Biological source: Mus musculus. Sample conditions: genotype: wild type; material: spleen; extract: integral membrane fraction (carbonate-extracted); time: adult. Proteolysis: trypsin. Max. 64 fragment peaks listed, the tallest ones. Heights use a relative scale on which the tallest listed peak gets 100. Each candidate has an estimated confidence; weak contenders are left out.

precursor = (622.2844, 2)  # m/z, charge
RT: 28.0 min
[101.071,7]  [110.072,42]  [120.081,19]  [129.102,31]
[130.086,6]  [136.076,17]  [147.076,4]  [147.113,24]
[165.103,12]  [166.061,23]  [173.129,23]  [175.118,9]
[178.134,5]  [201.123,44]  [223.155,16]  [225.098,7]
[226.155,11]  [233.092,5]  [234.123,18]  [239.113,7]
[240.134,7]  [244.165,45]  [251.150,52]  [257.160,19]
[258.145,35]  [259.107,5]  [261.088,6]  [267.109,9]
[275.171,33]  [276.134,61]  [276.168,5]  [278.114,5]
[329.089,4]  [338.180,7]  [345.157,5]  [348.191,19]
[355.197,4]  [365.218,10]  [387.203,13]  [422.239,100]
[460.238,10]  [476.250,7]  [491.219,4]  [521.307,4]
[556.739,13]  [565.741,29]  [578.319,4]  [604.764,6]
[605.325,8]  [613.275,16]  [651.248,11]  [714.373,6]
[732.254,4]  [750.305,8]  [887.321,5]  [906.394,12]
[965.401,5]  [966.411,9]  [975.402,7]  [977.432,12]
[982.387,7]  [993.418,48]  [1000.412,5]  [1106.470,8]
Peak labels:
ion	m/z
b2	251.15
y9	993.42
y2	244.17
immonium H	110.07
y1-H2O	129.10
y10++	565.74
y1	147.11
parent-H2O++	613.28
a2	223.16
y10-H2O++	556.74
y8	906.39
y2-H2O	226.16
y4	460.24
y9-H2O	975.40
b3	338.18
b9-H2O	982.39
y1-NH3	130.09
b9	1000.41
y3-H2O	355.20
Possible identities:
1. LHSGEMESEPK, probability 99%
Modified residues: none
Chemical formula: C51H82N14O20S
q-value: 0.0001
Protein match: Vascular cell adhesion protein 1 (Vcam1, P29533)
Location: 487-497
Stretches of unproven order: G4-E7, S8-E9